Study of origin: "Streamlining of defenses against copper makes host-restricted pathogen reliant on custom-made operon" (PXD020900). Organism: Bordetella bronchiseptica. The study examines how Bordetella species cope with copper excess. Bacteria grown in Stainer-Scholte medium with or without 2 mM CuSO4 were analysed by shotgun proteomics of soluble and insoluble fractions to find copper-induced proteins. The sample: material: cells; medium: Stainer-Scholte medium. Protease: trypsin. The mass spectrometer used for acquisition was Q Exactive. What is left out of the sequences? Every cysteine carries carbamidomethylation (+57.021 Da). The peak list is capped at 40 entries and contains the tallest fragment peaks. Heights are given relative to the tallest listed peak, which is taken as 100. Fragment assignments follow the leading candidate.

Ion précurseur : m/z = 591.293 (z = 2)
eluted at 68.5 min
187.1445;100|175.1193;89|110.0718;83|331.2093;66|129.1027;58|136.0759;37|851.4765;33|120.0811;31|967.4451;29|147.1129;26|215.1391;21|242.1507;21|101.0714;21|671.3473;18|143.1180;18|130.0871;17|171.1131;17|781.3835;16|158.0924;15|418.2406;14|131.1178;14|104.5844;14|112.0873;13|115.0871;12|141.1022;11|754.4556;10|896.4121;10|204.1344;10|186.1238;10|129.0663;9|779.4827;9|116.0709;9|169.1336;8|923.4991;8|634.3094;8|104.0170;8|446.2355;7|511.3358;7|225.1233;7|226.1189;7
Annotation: 175.1193 = y1 | 418.2406 = y3 | 634.3094 = y5 | 781.3835 = y6 | 896.4121 = y7 | 967.4451 = y8 | 215.1391 = b2 | 158.0924 = y1-NH3 | 187.1445 = a2 | 112.0873 = R-NH3 immonium | 120.0811 = F immonium
Top candidate: TIADFTDKDR
Confidence in the match: secure
Not ruled out: -
Modifications: none | Molecular formula: C50H80N14O19 | Theoretical neutral mass: 1180.5724 Da | Intensity explained: 38% | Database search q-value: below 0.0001 | From protein: NMT1/THI5-like protein (L490_4830, A0ABR4RF45) | Residues: 141-150 | Measured neutral mass: 1180.571 Da